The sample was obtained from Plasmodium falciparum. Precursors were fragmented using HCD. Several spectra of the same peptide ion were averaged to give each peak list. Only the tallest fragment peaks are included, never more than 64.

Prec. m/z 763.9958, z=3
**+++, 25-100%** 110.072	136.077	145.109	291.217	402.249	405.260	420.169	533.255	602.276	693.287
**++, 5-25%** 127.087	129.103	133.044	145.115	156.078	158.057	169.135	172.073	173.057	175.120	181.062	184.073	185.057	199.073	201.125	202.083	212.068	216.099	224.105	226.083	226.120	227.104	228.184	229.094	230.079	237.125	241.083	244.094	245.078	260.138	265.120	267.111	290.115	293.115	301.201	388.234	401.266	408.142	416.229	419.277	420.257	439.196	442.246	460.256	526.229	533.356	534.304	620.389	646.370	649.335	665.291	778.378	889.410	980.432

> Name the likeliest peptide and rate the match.
(itraq4)-C(cam)DIC(cam)PVYEESDEDDQK(itraq4)
Posterior probability: 99%
Could also be: nothing close

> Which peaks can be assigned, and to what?
133.044 → imm C(cam)
136.077 → imm Y
145.109 → whole tag
291.217 → y1
401.266 → y2-18
402.249 → y2-17
419.277 → y2
420.169 → b2
533.255 → b3
534.304 → y3
649.335 → y4
665.291 → a4
693.287 → b4
778.378 → y5
889.410 → b6
980.432 → y7

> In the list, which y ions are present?
y1, y2, y3, y4, y5 and y7.